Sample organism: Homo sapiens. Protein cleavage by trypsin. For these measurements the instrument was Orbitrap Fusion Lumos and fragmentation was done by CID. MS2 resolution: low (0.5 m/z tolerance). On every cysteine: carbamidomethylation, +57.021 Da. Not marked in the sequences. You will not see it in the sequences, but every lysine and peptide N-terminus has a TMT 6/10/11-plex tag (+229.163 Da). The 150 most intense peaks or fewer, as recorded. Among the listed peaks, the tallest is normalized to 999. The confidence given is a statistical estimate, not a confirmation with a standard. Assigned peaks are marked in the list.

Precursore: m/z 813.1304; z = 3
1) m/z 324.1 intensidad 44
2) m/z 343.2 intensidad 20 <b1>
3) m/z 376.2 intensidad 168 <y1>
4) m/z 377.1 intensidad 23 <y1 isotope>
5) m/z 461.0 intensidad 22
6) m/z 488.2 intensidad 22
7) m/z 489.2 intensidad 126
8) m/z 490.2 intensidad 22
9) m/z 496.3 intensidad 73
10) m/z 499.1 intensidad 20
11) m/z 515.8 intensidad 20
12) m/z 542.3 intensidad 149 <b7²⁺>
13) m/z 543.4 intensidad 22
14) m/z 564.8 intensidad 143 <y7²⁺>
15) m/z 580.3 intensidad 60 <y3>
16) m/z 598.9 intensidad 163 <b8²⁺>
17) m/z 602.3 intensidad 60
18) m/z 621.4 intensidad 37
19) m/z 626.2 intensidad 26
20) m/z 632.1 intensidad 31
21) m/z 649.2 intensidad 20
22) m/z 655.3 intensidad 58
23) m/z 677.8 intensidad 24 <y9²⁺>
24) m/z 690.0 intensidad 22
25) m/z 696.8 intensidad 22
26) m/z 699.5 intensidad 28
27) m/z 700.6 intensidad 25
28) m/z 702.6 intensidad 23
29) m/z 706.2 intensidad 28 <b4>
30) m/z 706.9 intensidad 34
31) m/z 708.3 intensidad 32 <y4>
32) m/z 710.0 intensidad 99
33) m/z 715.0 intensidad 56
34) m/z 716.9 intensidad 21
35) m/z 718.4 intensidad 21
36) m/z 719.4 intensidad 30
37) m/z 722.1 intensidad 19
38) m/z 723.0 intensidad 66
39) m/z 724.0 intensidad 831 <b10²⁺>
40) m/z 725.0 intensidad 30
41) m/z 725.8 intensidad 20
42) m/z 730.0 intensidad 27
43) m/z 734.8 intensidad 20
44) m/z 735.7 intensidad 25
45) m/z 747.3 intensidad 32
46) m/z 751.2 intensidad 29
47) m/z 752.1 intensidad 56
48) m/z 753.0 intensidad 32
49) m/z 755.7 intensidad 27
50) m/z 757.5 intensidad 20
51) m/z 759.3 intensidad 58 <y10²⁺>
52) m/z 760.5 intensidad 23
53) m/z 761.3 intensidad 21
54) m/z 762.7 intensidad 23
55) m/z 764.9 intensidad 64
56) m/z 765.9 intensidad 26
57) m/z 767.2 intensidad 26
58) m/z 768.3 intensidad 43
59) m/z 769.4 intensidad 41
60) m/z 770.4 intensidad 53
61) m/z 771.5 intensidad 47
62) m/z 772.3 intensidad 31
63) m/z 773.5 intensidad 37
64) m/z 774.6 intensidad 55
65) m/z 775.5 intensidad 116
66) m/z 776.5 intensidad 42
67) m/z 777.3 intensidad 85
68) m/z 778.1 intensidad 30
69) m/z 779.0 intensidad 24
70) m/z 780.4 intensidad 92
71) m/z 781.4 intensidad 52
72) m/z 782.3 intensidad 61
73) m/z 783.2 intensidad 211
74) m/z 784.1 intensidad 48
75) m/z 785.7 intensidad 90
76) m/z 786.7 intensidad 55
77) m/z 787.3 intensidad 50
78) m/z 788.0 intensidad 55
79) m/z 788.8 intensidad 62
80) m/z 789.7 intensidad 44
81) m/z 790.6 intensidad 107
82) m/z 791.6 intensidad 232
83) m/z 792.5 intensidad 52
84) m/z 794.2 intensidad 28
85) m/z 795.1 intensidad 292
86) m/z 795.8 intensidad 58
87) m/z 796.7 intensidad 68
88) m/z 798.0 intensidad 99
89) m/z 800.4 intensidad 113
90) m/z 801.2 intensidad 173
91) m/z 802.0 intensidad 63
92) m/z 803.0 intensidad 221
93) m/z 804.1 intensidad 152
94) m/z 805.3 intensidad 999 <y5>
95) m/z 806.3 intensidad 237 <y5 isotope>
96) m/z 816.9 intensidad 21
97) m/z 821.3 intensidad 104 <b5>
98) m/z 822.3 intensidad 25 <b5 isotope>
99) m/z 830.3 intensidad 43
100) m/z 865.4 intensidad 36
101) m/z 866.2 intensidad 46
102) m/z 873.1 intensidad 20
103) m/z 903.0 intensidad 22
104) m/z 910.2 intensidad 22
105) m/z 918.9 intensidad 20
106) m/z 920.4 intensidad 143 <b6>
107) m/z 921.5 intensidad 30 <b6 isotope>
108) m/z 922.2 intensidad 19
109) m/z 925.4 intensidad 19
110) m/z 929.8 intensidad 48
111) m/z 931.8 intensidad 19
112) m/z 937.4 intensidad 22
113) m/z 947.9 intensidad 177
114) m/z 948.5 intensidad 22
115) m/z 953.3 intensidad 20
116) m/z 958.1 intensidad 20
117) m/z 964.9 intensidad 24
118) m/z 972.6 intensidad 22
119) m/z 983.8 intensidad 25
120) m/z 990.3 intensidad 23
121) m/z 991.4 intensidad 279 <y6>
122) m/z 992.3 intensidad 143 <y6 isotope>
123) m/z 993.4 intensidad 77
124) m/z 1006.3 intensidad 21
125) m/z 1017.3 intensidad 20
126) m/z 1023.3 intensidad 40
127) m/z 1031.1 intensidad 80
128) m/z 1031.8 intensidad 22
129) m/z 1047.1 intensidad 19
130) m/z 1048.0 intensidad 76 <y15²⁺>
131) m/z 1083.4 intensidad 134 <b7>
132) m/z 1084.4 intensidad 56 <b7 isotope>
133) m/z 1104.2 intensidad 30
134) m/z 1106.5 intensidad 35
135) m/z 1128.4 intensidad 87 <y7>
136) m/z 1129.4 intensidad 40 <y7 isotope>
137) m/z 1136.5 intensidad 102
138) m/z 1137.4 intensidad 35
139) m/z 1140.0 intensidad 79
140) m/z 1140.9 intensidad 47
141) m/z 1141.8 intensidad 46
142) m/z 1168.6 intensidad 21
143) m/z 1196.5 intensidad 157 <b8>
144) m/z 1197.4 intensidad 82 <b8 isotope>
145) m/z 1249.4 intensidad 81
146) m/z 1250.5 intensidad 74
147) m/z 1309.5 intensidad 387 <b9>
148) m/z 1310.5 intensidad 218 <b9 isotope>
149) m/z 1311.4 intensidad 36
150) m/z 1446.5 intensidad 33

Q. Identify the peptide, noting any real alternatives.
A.
* LSYLDVYLIHWPQGFK (prob. 99%)

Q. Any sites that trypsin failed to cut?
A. Zero missed sites.

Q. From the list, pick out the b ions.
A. b1, b4, b5, b6, b7, b8, b9 and b10.

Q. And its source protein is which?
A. Aldo-keto reductase family 1 member B10 (AKR1B10, O60218), residues 102 to 117; it is shared, with other genes numbering 1.

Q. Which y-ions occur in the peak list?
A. y1, y3, y4, y5, y6, y7, y9, y10 and y15.